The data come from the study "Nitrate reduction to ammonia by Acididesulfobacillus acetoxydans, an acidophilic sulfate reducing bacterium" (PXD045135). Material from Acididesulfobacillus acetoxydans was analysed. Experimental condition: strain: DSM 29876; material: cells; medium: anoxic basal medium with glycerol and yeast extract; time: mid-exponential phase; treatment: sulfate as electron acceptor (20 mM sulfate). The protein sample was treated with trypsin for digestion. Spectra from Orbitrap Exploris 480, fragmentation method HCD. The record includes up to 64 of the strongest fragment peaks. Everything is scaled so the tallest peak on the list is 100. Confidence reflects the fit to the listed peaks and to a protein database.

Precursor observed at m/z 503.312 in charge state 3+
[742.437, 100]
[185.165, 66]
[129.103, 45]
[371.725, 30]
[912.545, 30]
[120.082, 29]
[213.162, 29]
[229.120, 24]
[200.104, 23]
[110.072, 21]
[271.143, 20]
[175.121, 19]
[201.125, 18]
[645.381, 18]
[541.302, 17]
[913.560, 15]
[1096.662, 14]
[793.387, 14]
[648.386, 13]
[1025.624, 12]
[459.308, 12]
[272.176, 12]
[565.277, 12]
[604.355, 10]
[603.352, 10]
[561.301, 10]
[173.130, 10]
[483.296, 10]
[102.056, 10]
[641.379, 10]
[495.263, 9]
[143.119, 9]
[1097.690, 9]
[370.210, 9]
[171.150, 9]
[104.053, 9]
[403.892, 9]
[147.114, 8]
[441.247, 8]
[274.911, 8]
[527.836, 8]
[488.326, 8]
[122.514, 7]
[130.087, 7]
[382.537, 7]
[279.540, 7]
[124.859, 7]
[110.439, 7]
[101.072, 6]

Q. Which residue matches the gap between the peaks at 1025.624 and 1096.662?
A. The two peaks differ by 71.038; this matches alanine (A), residue mass 71.037.

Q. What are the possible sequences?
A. {"IVAQALGIPWGKVR": "almost certain, 99%"}

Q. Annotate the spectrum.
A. immonium Q = 101.072, y1 = 175.121, a2 = 185.165, int. AQ = 200.104, b2 = 213.162, int. AQA = 271.143, int. VAQA = 370.210, y6^2 = 371.725, y4 = 459.308, b5 = 483.296, y11-NH3^2 = 604.355, y5 = 645.381, y12^2 = 648.386, y6 = 742.437, y8 = 912.545, y9 = 1025.624, y10 = 1096.662

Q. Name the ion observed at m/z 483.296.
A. The identity of the m/z 483.296 peak is b5: the first 5 residues (IVAQA), charge 1+.